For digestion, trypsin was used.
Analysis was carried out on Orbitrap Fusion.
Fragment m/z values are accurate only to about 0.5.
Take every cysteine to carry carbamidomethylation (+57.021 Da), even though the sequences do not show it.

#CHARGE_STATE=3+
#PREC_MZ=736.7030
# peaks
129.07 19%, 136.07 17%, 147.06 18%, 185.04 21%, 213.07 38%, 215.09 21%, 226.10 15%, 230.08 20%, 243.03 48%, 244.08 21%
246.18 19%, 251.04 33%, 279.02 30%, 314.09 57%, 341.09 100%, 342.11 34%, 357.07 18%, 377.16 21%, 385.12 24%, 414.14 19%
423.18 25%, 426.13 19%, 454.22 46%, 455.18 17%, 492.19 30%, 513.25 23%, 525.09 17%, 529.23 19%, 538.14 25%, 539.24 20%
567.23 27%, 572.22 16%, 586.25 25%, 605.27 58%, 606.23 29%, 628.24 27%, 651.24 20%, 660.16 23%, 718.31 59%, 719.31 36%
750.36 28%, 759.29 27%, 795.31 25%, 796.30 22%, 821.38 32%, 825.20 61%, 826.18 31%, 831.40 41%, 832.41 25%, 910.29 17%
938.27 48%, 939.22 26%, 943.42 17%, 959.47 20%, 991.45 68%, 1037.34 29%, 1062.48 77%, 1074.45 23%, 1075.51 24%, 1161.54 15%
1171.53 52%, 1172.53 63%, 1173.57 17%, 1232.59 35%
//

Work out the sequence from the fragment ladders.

The precursor has m/z 736.7030 and charge 3+, which gives a neutral mass of 2207.087 Da.

y ions, from the C-terminus, starting at water plus a proton (19.018):
y1 147.06: +128.04 = K/Q
y2 246.18: +99.12 = V
y3 377.16: +130.98 = M
y4 492.19: +115.03 = D
y5 605.27: +113.08 = L/I
y6 718.31: +113.04 = L/I
y7 831.40: +113.09 = L/I
y8 959.47: +128.07 = K/Q
y9 1074.45: +114.98 = D
y10 1171.53: +97.08 = P
Last y -> MH+ (whole peptide): 1036.56 = residues not identified by this step

Reading from the N-terminal end, the b series starts at a proton (1.007):
b2 279.02: +278.01 = perhaps D + Y, or F + M, or M + M(+15.99) (order unknown)
b4 525.09: +246.07 = perhaps D + M, or F + V, or M(+15.99) + V (order unknown)
b 825.20: +300.11 = perhaps H + Y, or N + W (order unknown)
b 938.27: +113.07 = L/I
b 1037.34: +99.07 = V

Combined: (278.01 Da)(246.07 Da)(300.11 Da)LVPD(K/Q)LLLDMV(K/Q). These steps give only the mass of each gap. Read L as L or I.

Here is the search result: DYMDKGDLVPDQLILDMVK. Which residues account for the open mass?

DY accounts for the 278.01 gap (calc. 278.090).
MD accounts for the 246.07 gap (calc. 246.067).
KGD accounts for the 300.11 gap (calc. 300.143).
Its calculated mass is 2207.085 Da, and the precursor gives 2207.087.

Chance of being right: 99%
What each peak is: y1 +K (147.06), y2 +V (246.18), y3 +M (377.16), y4 +D (492.19), y5 +L (605.27), y6 +I (718.31), y7 +L (831.40), y8 +Q (959.47), y9 +D (1074.45), y9++ (538.14), y10 +P (1171.53), y10++ (586.25), y13++ +DLV (750.36), b2 +DY (279.02), b4 +MD (525.09), b7 +KGD (825.20), b8 +L (938.27), b9 +V (1037.34), y1-H2O (129.07), a2 (251.04), a8 (910.29), Y immonium (136.07), y5 isotope (606.23), y6 isotope (719.31), b7 isotope (826.18), y7 isotope (832.41), b8 isotope (939.22)